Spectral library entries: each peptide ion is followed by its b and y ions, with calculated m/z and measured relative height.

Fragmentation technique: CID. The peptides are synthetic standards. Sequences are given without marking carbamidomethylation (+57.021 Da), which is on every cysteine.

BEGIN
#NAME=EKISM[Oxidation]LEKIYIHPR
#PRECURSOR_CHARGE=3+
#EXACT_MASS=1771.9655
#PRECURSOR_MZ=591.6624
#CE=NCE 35
    ProductMz rel. int. [%]    Annotation
=========================================
      175.119             5            y1
      205.119             3          y3²⁺
      258.145             4            b2
      261.661             3          y4²⁺
      272.172            17            y2
      343.193             9          y5²⁺
      359.694            21          b6²⁺
      371.229             7            b3
      399.735            15          y6²⁺
      409.231            35            y3
      424.215             3          b7²⁺
      458.261             4            b4
      463.782            23          y7²⁺
      488.263             7          b8²⁺
      522.315            75            y4
      528.303            76          y8²⁺
      544.805             9          b9²⁺
      605.296             3            b5
      626.336            11         b10²⁺
      658.363            15         y10²⁺
      682.878             7         b11²⁺
      685.378            68            y5
      701.879            76         y11²⁺
      718.380             8            b6
      751.408            12         b12²⁺
      758.421           100         y12²⁺
      798.462            19            y6
      799.934            15         b13²⁺
      822.469            11         y13²⁺
      847.423             4            b7
      926.557             5            y7
      975.518             4            b8
END

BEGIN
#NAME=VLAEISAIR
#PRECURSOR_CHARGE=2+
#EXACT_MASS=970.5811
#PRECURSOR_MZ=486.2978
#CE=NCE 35
    ProductMz rel. int. [%]    Annotation
=========================================
      175.119             3            y1
      213.160            27            b2
      284.197             7            b3
      288.203             5            y2
      359.240            10            y3
      380.222             4          y7²⁺
      413.239            14            b4
      436.764             5          y8²⁺
      446.272            30            y4
      526.324            15            b5
      559.356            22            y5
      613.356             4            b6
      684.393             3            b7
      688.399            20            y6
      759.436           100            y7
      797.477             4            b8
      872.520             3            y8
END

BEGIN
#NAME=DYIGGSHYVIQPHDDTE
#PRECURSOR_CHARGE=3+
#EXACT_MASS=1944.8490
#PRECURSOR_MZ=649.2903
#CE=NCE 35
    ProductMz rel. int. [%]    Annotation
=========================================
      249.108             7            y2
      279.098            20            b2
      357.140             2          y6²⁺
      364.135             2            y3
      392.182            10            b3
      421.170             2          y7²⁺
      447.193             1          b8²⁺
      449.203             5            b4
      477.712             7          y8²⁺
      479.162             1            y4
      496.727             9          b9²⁺
      506.225             4            b5
      527.246             3          y9²⁺
      553.269            12         b10²⁺
      593.257             8            b6
      608.778             8         y10²⁺
      616.221             5            y5
      617.299            29         b11²⁺
      665.825             3         b12²⁺
      677.307             2         y11²⁺
      713.274            16            y6
      730.315             2            b7
      734.354             4         b13²⁺
      749.334            15         y13²⁺
      777.845            95         y14²⁺
      791.868             2         b14²⁺
      834.387           100         y15²⁺
      841.332            12            y7
      849.381            29         b15²⁺
      893.379             4            b8
      899.905            40         b16²⁺
      954.416            12            y8
      992.447             8            b9
     1053.485             3            y9
     1105.531             3           b10
END

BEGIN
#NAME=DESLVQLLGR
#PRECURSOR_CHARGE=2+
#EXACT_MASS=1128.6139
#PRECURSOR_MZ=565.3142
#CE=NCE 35
    ProductMz rel. int. [%]    Annotation
=========================================
      175.119             3            y1
      232.140            81            y2
      245.077            22            b2
      332.109            13            b3
      343.221             3          y6²⁺
      345.224            36            y3
      443.279            27          y8²⁺
      445.193            18            b4
      458.309            34            y4
      507.801             7          y9²⁺
      544.261            84            b5
      586.367            81            y5
      672.320            18            b6
      685.436            82            y6
      785.404            33            b7
      798.520            21            y7
      885.552            46            y8
      898.488           100            b8
      955.509             9            b9
END

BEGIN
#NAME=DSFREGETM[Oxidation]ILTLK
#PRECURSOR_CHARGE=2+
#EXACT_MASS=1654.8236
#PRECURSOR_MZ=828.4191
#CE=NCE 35
    ProductMz rel. int. [%]    Annotation
=========================================
      260.197             4            y2
      361.245            10            y3
      474.329             7            y4
      482.773             2          y8²⁺
      506.236             5            b4
      535.216             7          b9²⁺
      587.413             4            y5
      591.758             7         b10²⁺
      635.278             6            b5
      648.300             5         b11²⁺
      653.855             2         y11²⁺
      692.300             3            b6
      698.824             8         b12²⁺
      727.390             4         y12²⁺
      734.448             3            y6
      755.366             4         b13²⁺
      770.906           100         y13²⁺
      821.342             9            b7
      835.496             3            y7
      922.390             5            b8
      964.538             1            y8
     1021.560             4            y9
     1069.426            11            b9
     1150.602             4           y10
     1182.510            12           b10
     1295.594            14           b11
     1396.641             9           b12
     1509.725            10           b13
END

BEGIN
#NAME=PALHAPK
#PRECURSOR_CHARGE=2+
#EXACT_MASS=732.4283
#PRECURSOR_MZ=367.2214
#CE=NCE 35
    ProductMz rel. int. [%]    Annotation
=========================================
      147.113            38            y1
      169.097            47            b2
      210.124             9          b4²⁺
      226.634            35          y4²⁺
      244.166            69            y2
      245.642            16          b5²⁺
      282.181            35            b3
      283.176            11          y5²⁺
      294.169             7          b6²⁺
      315.203            42            y3
      318.695            56          y6²⁺
      419.240            29            b4
      452.262            36            y4
      490.277            93            b5
      565.346           100            y5
      587.330            24            b6
      636.383            71            y6
END

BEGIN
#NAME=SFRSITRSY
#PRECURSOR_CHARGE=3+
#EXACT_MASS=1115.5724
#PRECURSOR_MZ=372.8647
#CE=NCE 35
    ProductMz rel. int. [%]    Annotation
=========================================
      182.081            11            y1
      235.108             7            b2
      239.624             4          b4²⁺
      263.635             9          y4²⁺
      269.113             4            y2
      296.166            18          b5²⁺
      320.177             4          y5²⁺
      346.690             4          b6²⁺
      363.693            16          y6²⁺
      391.209             4            b3
      425.214            15            y3
      441.743            56          y7²⁺
      468.257            11          b8²⁺
      478.241             5            b4
      515.277            20          y8²⁺
      526.262           100            y4
      591.325             5            b5
END

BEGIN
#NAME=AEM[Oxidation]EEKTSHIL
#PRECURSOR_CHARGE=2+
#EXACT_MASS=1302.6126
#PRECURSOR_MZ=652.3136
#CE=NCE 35
    ProductMz rel. int. [%]    Annotation
=========================================
      201.087             1            b2
      245.186             5            y2
      348.122             4            b3
      382.245             3            y3
      469.277             3            y4
      477.165             6            b4
      530.224            69          b9²⁺
      552.274            29          y9²⁺
      570.325             6            y5
      586.766           100         b10²⁺
      606.208             7            b5
      616.795             6         y10²⁺
      698.420            10            y6
      734.303             2            b6
      827.462             6            y7
      835.350             2            b7
      922.382             5            b8
      956.505             6            y8
     1059.441            14            b9
     1103.540             1            y9
END

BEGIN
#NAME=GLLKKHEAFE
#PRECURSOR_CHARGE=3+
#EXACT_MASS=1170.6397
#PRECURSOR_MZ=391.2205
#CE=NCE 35
    ProductMz rel. int. [%]    Annotation
=========================================
      148.060            12            y1
      171.113             6            b2
      284.197             2            b3
      295.129             3            y2
      339.227             2          b6²⁺
      366.166             2            y3
      403.748             2          b7²⁺
      439.266             6          b8²⁺
      444.732             3          y7²⁺
      495.209             6            y4
      501.274            36          y8²⁺
      512.801           100          b9²⁺
END